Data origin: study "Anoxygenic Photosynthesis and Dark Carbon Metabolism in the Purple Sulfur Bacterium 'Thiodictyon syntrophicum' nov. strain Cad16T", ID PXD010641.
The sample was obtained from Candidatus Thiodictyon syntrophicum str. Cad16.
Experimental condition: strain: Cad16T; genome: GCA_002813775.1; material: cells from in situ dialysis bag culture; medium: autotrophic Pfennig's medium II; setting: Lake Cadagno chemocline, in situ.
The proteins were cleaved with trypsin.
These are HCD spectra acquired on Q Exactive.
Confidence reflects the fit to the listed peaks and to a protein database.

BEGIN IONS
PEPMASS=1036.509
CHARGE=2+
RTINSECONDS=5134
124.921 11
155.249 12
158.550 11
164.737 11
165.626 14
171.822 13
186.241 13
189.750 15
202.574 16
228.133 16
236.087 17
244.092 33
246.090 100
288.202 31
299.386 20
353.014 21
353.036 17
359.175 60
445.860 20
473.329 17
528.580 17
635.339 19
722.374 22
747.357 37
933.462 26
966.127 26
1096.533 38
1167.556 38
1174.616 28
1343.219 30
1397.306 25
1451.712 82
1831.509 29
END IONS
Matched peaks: 288.202 -> y(2); 747.357 -> y(6); 933.462 -> y(8); 1096.533 -> y(9); 1167.556 -> y(10); 1451.712 -> y(13); 246.090 -> b(2); 359.175 -> b(3); 228.133 -> NI internal; 244.092 -> QD internal
Ranking:
1. MNIYVGNLAYSVTQDDLR - 0.90
Calculated monoisotopic mass: 2071.0044 Da | Matched intensity: 52% | Bond coverage: 8 of 17 | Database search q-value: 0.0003 | From protein: RNA-binding protein (THSYN_07605, A0A2K8U601) | Protein positions: 1-18 | Taxon: Candidatus Thiodictyon